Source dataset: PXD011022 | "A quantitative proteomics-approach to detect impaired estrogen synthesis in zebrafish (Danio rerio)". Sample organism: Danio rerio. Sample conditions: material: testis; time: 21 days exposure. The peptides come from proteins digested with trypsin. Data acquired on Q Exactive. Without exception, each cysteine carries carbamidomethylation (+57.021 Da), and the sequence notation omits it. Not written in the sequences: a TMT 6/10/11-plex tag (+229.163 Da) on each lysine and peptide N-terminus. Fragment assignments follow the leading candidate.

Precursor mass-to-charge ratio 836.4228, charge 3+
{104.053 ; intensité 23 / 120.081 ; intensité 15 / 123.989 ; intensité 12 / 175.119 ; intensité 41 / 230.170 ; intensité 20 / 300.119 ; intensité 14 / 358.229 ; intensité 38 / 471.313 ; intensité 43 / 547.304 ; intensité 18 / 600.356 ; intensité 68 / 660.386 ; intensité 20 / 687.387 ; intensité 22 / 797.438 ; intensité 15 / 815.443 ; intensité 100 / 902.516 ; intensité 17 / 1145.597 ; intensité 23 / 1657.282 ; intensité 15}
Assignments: y1 175.119, y4 547.304, y5 660.386, y7 902.516, y9 1145.597, b1 358.229, b2 471.313, b3 600.356, b4 687.387, b5 815.443, b5-H2O 797.438, M immonium 104.053, intact tag 230.170
Suggested sequence: QIESQMSTEVQDELLQMLR - 99%
PTMs: only the fixed ones; Error: -5.8 ppm; Intensity explained: 89%; Bonds covered: 10 of 18; Protein: Enhancer of mRNA-decapping protein 4 (edc4, Q1LUT1); Location: 923-941; Species: Danio rerio; Order not shown by the fragments: M6-V10, Q11-D12, E13-L14, Q16-L18